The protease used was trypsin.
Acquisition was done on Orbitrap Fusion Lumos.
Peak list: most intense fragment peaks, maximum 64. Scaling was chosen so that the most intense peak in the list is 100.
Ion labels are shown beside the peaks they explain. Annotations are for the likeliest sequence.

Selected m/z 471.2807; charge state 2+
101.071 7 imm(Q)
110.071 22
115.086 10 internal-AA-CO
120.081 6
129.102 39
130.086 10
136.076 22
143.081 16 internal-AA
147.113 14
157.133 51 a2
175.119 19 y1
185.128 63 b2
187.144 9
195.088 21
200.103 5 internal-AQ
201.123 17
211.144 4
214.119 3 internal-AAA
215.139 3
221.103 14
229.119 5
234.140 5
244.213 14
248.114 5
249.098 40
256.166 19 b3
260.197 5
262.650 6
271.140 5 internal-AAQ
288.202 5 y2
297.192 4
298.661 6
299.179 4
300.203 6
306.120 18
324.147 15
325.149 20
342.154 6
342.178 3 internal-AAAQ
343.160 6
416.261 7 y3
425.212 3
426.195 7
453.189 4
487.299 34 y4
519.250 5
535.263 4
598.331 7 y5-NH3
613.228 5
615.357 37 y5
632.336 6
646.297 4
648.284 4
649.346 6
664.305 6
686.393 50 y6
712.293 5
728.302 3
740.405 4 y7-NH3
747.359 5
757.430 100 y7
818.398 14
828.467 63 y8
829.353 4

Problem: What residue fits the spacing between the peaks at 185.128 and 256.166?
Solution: Measured gap 71.038 versus residue mass 71.037: a match to alanine (A).

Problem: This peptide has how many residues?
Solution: The peptide has 9 residues.

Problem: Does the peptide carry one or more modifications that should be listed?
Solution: Modifications to report: none.

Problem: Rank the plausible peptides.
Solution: IAAAQAQIR [firm]

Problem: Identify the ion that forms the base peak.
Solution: The peak at m/z 757.430 comes from y7, that is, the last 7 residues (AAQAQIR), charge 1+.